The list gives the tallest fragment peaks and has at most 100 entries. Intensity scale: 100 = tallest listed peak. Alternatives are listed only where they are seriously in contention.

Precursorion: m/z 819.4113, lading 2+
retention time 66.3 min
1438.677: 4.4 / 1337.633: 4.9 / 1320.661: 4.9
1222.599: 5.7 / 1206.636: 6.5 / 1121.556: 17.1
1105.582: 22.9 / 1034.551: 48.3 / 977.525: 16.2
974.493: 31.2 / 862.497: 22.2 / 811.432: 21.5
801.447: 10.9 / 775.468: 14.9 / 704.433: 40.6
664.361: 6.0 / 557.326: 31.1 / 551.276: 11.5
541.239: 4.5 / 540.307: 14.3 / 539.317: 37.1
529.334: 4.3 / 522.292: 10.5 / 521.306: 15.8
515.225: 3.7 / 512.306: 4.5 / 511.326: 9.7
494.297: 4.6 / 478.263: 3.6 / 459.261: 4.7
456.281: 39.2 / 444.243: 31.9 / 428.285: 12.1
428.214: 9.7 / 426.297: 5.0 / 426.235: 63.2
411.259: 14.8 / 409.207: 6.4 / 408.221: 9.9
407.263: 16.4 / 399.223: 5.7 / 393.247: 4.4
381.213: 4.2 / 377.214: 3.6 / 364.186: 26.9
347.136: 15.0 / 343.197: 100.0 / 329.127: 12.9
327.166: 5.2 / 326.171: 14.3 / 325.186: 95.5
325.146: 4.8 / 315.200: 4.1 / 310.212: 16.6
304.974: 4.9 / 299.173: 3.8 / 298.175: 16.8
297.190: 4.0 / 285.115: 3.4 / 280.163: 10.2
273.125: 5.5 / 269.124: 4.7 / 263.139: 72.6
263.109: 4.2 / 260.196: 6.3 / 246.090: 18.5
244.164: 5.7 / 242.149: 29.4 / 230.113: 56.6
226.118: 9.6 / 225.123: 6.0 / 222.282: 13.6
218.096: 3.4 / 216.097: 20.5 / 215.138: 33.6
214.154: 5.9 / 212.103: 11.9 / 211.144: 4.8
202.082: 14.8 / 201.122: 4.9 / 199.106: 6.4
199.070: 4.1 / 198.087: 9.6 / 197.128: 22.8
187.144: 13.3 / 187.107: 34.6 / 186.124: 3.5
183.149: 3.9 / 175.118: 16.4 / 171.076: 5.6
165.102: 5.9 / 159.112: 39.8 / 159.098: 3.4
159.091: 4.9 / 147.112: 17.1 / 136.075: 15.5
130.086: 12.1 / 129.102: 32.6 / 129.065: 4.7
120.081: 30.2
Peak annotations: 147.112 (y1), 260.196 (y2), 407.263 (y3), 704.433 (y6), 775.468 (y7), 862.497 (y8), 977.525 (y9), 1034.551 (y10), 1105.582 (y11), 1206.636 (y12), 1320.661 (y13), 187.107 (b2), 129.102 (y1-H2O), 130.086 (y1-NH3), 515.225 (b5-H2O), 159.112 (a2), 212.103 (int(TAG-H2O)), 230.113 (int(TAG)), 280.163 (int(PSL-H2O)), 298.175 (int(PSL)), 329.127 (int(MNT-H2O)), 347.136 (int(MNT)), 120.081 (imm(F))
Top candidate: SVMNTAGN[Deamidated]SAPSLFLK
P(correct): 99%
Next best: -
Molecular formula: C71H116N18O24S; Error: -3.1 ppm; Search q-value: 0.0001; From protein: CCR4-NOT transcription complex subunit 10 (Cnot10, Q8BH15); Taxon: Mus musculus; Order taken from the database: S1-V2, P11-L13

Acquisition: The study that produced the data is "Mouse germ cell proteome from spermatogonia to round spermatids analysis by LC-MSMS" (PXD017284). Sample origin: Mus musculus. Sample details: material: male germ cells; fraction: fraction 4. The digesting enzyme was trypsin. Acquired on Q Exactive HF with HCD.